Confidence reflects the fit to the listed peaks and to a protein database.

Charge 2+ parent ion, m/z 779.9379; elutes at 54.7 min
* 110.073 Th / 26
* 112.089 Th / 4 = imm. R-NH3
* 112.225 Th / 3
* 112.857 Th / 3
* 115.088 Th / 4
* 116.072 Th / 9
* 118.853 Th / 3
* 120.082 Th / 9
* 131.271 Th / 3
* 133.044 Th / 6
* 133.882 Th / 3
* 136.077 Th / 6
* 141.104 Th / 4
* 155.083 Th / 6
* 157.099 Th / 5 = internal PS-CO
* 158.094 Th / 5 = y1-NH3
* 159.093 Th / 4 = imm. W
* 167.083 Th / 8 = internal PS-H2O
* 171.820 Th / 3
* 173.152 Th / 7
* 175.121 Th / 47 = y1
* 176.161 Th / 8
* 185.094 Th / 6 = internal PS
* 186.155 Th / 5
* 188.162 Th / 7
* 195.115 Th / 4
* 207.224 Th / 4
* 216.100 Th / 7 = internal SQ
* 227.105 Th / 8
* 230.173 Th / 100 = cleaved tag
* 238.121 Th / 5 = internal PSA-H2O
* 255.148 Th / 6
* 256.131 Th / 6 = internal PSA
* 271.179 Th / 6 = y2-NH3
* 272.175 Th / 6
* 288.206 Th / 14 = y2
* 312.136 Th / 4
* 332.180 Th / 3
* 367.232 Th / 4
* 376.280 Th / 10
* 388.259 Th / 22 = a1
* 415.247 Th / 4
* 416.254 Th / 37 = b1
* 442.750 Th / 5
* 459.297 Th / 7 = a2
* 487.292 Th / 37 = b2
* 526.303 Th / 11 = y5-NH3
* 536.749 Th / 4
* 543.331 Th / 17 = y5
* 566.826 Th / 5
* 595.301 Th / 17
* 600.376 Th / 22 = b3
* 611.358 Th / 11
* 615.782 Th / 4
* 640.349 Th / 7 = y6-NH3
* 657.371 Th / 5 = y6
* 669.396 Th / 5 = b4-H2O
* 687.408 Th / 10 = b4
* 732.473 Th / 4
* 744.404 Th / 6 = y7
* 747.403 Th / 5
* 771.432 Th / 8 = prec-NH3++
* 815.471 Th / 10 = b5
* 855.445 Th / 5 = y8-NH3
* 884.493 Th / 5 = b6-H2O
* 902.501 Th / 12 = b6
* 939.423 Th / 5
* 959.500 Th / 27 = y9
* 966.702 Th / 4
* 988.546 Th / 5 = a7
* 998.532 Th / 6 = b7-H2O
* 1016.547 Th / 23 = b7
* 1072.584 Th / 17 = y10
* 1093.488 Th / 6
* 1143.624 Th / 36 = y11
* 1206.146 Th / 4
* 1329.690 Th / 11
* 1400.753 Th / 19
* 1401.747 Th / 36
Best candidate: [TMT6plex]-WALSQSNPSALR (99%)
Mods: a TMT 6/10/11-plex tag on the N-terminus; Monoisotopic mass: 1557.8466 Da; Source protein: Transitional endoplasmic reticulum ATPase (Vcp, Q01853); Precursor neutral mass: 1557.861 Da

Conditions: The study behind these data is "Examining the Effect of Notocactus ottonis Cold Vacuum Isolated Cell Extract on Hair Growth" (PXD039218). Topical application of a cactus (Notocactus ottonis) cell extract, minoxidil (positive control) or vehicle was tested for hair growth in mice. Back skin was sampled at 1, 2 and 3 weeks for TMT-based proteomics. Conditions of this sample: organism: Mus musculus; material: skin; treatment: vehicle (propylene glycol, ethanol, water); time: 1 week; fraction: 4. enzyme=trypsin. Instrument used: Q Exactive. Fragmentation used: HCD.